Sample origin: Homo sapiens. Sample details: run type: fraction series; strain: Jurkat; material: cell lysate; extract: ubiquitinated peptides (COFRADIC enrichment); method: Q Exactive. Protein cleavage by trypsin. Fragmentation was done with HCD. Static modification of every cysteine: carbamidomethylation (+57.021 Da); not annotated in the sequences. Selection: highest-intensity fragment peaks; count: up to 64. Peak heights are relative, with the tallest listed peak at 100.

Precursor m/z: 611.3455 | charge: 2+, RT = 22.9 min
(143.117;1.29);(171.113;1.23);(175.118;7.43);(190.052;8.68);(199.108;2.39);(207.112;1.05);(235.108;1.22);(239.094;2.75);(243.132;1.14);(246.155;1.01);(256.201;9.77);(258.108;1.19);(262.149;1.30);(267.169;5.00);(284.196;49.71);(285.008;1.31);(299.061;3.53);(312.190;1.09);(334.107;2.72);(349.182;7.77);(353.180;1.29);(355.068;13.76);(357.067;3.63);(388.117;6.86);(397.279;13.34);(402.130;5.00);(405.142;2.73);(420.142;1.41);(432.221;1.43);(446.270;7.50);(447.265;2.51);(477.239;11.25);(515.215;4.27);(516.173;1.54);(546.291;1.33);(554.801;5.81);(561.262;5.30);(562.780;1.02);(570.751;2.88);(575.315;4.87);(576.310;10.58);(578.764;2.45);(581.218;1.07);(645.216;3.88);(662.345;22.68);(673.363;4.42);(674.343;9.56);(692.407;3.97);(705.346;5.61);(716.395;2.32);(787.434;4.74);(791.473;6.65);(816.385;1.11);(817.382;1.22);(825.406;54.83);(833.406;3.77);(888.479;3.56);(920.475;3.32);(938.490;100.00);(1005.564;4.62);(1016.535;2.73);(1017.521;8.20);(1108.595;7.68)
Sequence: IK[+42.0106]LYSESLAR (60%) or [+42.0106]-IKLYSESLAR (40%)
Fragment ions for the leading candidate: 938.490 -> y8, 825.406 -> y7, 284.196 -> b2, 662.345 -> y6, 397.279 -> b3, 256.201 -> a2, 1108.595 -> y9, 446.270 -> y4, 175.118 -> y1, 554.801 -> y9++, 267.169 -> b2-NH3, 575.315 -> y5, 920.475 -> y8-H2O, 546.291 -> y9-NH3++, 143.117 -> K(ac) immonium, 246.155 -> y2